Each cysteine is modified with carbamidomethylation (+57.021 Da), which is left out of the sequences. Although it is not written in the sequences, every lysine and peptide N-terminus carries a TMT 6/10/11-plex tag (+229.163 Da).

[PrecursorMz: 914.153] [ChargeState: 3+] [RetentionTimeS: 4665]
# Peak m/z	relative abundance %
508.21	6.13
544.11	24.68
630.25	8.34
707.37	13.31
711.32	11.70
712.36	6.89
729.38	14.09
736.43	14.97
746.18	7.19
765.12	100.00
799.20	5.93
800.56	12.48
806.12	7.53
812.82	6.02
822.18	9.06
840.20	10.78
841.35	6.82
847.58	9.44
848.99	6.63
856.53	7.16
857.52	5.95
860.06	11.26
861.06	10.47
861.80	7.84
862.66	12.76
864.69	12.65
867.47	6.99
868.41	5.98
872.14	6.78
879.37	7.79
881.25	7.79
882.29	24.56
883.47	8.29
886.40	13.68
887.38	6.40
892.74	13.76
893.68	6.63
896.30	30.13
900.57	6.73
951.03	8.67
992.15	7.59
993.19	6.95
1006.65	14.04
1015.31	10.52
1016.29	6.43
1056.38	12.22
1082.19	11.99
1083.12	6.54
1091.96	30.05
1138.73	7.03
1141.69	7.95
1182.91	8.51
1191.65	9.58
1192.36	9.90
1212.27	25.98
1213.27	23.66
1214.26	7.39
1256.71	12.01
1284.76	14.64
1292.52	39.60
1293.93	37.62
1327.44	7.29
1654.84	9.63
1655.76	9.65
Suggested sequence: ETVAVKPTEN(deam)NEEEFTSK (0.80) / ETVAVKPTENN(deam)EEEFTSK (0.20)
Protein match: Eukaryotic translation initiation factor 5B (EIF5B, O60841) | Protein positions: 77-94 | Observed mass: 2739.437 Da
Assigned peaks for the leading candidate:
b6 2+: 544.11
b4: 630.25
b9 2+: 707.37
y4: 711.32
y4 iso1: 712.36
b5: 729.38
b10 2+: 765.12
b11-H2O 2+: 812.82
b11 2+: 822.18
y5: 840.20
y5 iso1: 841.35
b12 2+: 886.40
b13 2+: 951.03
y13 2+ or b14-H2O 2+: 1006.65
b14 2+: 1015.31
y14 2+: 1056.38
y15 2+: 1091.96
y17 2+: 1191.65
y8: 1212.27
y8 iso1: 1213.27
a8: 1256.71
b8: 1284.76
y9: 1327.44
y12: 1654.84
y12 iso1: 1655.76

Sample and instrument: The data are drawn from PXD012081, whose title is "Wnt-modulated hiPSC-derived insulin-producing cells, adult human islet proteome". organism=Homo sapiens. The sample: run type: fraction series; material: hiPSC-derived pancreatic endocrine cells and adult pancreatic islets (mixed in TMT pool); extract: basic pH reversed-phase peptide fraction. The proteins had been digested by trypsin. Data were collected with CID fragmentation on Orbitrap Fusion. MS2 resolution: low (0.5 m/z tolerance).